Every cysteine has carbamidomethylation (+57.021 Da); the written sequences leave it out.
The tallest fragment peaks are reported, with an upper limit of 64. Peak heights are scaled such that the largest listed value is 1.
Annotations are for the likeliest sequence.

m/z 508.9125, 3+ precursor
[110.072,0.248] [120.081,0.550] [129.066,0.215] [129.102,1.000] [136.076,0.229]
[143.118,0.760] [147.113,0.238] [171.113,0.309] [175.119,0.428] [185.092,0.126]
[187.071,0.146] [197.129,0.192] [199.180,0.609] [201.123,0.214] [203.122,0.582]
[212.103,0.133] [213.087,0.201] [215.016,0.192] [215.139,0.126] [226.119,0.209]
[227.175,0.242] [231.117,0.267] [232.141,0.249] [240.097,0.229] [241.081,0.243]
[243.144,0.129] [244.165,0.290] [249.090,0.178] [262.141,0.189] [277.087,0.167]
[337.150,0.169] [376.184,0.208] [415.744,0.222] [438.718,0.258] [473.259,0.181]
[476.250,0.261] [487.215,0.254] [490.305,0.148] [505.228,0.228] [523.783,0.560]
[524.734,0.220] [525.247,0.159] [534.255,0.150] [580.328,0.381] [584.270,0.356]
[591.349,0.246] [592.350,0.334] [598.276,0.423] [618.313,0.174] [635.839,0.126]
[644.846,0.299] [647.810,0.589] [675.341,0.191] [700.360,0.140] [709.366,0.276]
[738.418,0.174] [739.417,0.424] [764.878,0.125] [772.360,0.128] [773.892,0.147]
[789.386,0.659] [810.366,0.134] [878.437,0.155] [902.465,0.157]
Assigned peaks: 789.386: y7 | 647.810: y12++ | 203.122: a2 | 120.081: imm. F | 175.119: y1 | 598.276: y11++ | 231.117: b2 | 438.718: y8++ | 524.734: y10++ | 675.341: y6 | 772.360: y7-NH3
Possible identities:
#1 MVVFGDSNADTGRR (very high)
PTMs: none
Calculated mass: 1523.7151 Da
Mass error: +0.4 ppm
Share of listed intensity explained: 24%
Bonds covered: 7 of 13
Protein's organism: Ectocarpus siliculosus
Stretches of unproven order: M1-V2, G5-D6, A9-R13

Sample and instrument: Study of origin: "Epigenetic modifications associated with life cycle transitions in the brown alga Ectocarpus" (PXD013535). This sample is of Ectocarpus siliculosus origin. Conditions of this sample: strain: Ec32; material: histones from isolated nuclei; extract: acid-extracted histones, SDS-PAGE gel band, protease digest. The peptides result from digestion with trypsin. Instrument: Q Exactive HF-X; fragmentation: HCD.